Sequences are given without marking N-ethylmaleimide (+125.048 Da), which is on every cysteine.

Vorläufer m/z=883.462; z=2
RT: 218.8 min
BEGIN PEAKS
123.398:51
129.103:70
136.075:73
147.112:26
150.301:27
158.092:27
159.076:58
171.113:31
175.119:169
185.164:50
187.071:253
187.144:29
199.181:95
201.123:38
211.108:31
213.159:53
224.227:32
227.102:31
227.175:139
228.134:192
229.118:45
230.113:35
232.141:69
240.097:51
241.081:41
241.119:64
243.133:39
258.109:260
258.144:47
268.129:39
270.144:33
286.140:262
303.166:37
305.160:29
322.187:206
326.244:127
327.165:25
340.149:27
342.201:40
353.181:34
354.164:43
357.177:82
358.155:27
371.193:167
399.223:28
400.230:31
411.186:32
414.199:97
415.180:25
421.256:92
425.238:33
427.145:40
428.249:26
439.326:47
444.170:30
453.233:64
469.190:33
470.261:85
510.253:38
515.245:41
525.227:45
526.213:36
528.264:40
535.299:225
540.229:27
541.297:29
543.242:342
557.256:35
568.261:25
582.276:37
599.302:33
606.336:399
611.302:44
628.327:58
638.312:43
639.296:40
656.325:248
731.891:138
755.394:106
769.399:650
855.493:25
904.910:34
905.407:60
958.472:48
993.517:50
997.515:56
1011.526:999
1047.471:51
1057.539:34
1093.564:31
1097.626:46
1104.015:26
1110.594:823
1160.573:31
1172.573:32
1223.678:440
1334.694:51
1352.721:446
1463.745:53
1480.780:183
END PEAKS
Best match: DAVQELVELYANVFR [99%]
Modified residues: none
Formula: C80H124N20O25
Monoisotopic mass: 1764.9046 Da
Intensity explained: 79%
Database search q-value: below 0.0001
Protein's organism: Drosophila melanogaster
Measured neutral mass: 1764.909 Da
Residues the ladder does not order: D1-A2, E8-L9
Peak identities:
- y8, 1011.526
- y9, 1110.594
- y6, 769.399
- y11, 1352.721
- y10, 1223.678
- y5, 606.336
- b5, 543.242
- b3, 286.140
- int QE, 258.109
- b2, 187.071
- b6, 656.325
- y4, 535.299
- y2, 322.187
- int VQ, 228.134
- y12, 1480.780
- y1, 175.119
- int QEL, 371.193
- y12-H2O++, 731.891
- b7, 755.394
- b4, 414.199
- y3, 421.256
- int VQEL, 470.261
- int VQE, 357.177
- immonium Y, 136.075
- a2, 159.076
- a6, 628.327
- b9, 997.515
- int LV, 213.159
- y12-NH3, 1463.745
- int QE-H2O, 240.097
- int LV-CO, 185.164
- y8-H2O, 993.517
- a3, 258.144
- b5-H2O, 525.227
- int VE, 229.118
- b6-H2O, 638.312
- a5, 515.245
- int ELV, 342.201
- b6-NH3, 639.296
- b3-H2O, 268.129
- int EL, 243.133
- int VE-CO, 201.123
- b5-NH3, 526.213
- int QE-CO, 230.113
- int QEL-H2O, 353.181
- int VE-H2O, 211.108
- int AV, 171.113
- y9-NH3, 1093.564
- b10, 1160.573
- y2-NH3, 305.160
- y1-NH3, 158.092

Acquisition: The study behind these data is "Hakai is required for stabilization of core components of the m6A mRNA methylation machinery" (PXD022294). The material is from Drosophila melanogaster. Sample conditions: strain: S2R+; material: cells; genotype: control knockdown (lacZ dsRNA). Digestion of the proteins employed trypsin. Peptides were fragmented with HCD and the spectra were recorded on Q Exactive Plus.